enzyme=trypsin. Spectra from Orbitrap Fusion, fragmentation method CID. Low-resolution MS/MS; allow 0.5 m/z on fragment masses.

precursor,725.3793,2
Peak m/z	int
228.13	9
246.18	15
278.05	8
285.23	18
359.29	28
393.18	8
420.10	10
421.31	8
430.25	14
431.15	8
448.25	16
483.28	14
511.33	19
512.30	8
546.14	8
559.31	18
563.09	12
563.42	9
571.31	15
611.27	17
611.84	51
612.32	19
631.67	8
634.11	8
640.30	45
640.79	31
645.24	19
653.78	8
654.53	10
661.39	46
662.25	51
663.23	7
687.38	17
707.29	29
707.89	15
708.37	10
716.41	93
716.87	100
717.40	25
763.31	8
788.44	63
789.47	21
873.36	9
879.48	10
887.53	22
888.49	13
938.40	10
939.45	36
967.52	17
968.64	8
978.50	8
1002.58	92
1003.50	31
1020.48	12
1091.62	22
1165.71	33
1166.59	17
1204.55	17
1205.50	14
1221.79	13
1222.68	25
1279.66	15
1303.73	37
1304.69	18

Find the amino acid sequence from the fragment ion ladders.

Converting the precursor at m/z 725.3793 (2+) to neutral mass gives 1448.744 Da.

From a start of water plus a proton (19.018), the y ions read from the C-terminal end:
y2 246.18: +227.16 = maybe A + R, or K/Q + V, or L/I + N; order not shown
y3 359.29: +113.11 = L/I
y5 559.31: +200.02 = maybe A + E, or L/I + S, or T + V; order not shown
y6 687.38: +128.07 = K/Q
y7 788.44: +101.06 = T
y8 887.53: +99.09 = V
y9 1002.58: +115.05 = D
y10 1165.71: +163.13 = Y
y11 1279.66: +113.95 = N
Last y ion to MH+: 170.09 = maybe A + V, or G + L/I; order not shown

We read the b series from the N-terminus, starting from a proton (1.007):
b? 285.23: +284.22 = maybe F + H, or H + M(+15.99), or K/Q + R; order not shown
b? 448.25: +163.02 = Y
b? 563.09: +114.84 = D
b? 662.25: +99.16 = V
b? 763.31: +101.06 = T
b? 1020.48: +257.17 = maybe A + W, or C(+57.02) + P, or E + K/Q, or R + T; order not shown
b? 1091.62: +71.14 = A
b? 1204.55: +112.93 = L/I
b? 1303.73: +99.18 = V
How far from the last b ion to MH+ minus water? 128.01 = K/Q

Between the cleavages of b 1020.48 and y 559.31, by the precursor mass: 129.03 = E

Together the steps give <170.09>NYDVT(K/Q)EALV(K/Q), with each open stretch written as its mass. L is written for L/I.

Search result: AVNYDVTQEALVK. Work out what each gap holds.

170.09 Da is AV, whose residues add up to 170.106.
Peptide mass: 1448.751 Da (calculated).

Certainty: 0.99
Interpreted peaks:
y(2)-18 228.13
y(2) 246.18
b(3) 285.23
y(3) 359.29
y(4) or b(4)-18 430.25
b(4) 448.25
b(5)-17 546.14
y(5) 559.31
b(5) 563.09
y(11)(2+) 640.30
b(6)-17 645.24
b(6) 662.25
b(6) iso1 663.23
y(6) 687.38
precursor-18(2+) 716.87
b(7) 763.31
y(7) 788.44
y(7) iso1 789.47
b(8)-18 873.36
y(8) 887.53
y(8) iso1 888.49
y(9) 1002.58
y(9) iso1 1003.50
b(9) 1020.48
b(10) 1091.62
y(10) 1165.71
y(10) iso1 1166.59
b(11) 1204.55
b(11) iso1 1205.50
y(11) 1279.66
b(12) 1303.73
b(12) iso1 1304.69